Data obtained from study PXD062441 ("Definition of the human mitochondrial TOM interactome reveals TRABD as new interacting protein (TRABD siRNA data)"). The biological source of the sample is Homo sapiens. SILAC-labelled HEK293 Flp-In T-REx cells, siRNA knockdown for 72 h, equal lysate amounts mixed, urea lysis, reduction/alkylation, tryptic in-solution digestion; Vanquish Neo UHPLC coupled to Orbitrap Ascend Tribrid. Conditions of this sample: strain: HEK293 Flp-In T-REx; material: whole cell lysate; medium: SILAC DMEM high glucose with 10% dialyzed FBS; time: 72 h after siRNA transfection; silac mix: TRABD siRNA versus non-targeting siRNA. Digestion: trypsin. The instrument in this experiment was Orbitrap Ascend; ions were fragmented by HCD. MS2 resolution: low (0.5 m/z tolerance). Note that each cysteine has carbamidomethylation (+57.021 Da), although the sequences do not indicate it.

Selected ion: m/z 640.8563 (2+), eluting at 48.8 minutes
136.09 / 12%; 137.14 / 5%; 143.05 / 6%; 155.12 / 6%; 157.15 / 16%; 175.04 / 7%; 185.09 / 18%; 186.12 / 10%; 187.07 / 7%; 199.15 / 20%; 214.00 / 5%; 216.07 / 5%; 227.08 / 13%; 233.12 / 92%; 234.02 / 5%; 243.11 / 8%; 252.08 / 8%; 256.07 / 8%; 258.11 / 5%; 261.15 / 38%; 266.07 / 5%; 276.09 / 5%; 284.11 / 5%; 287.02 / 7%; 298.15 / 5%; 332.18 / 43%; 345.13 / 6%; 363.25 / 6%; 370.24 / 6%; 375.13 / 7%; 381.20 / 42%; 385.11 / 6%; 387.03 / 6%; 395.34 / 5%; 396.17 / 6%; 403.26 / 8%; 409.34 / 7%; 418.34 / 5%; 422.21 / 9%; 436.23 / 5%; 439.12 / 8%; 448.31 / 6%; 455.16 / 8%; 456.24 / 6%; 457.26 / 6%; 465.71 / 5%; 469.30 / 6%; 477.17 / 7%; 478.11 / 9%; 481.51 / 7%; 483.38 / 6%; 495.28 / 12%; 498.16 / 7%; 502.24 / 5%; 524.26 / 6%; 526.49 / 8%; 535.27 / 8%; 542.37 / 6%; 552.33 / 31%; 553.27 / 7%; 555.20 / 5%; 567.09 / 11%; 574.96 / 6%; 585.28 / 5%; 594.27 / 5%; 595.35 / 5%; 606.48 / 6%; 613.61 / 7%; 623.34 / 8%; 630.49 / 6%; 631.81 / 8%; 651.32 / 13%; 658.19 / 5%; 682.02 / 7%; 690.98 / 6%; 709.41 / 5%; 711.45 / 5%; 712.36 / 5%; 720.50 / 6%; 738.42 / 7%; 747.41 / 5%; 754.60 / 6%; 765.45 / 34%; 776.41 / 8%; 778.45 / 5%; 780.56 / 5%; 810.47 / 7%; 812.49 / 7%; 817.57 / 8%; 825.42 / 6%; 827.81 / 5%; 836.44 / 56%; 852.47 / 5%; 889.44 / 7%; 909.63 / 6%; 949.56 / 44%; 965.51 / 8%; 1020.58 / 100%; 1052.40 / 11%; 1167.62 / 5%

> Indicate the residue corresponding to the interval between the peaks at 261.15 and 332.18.
The residue mass of alanine (A) is 71.04, which matches the gap of 71.03.

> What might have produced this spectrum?
FIALANVGNPEK[Label:13C(6)15N(2)] - confident, 99%

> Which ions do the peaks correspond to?
m/z 155.12: y1
m/z 284.11: y2
m/z 381.20: y3
m/z 495.28: y4
m/z 552.33: y5
m/z 651.32: y6
m/z 765.45: y7
m/z 836.44: y8
m/z 949.56: y9
m/z 1020.58: y10
m/z 261.15: b2
m/z 332.18: b3
m/z 630.49: b6
m/z 363.25: y3-H2O
m/z 535.27: y5-NH3
m/z 747.41: y7-H2O
m/z 243.11: b2-H2O
m/z 711.45: b7-H2O
m/z 233.12: a2
m/z 631.81: p-H2O++
m/z 553.27: y5 13C

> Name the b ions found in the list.
b2, b3 and b6.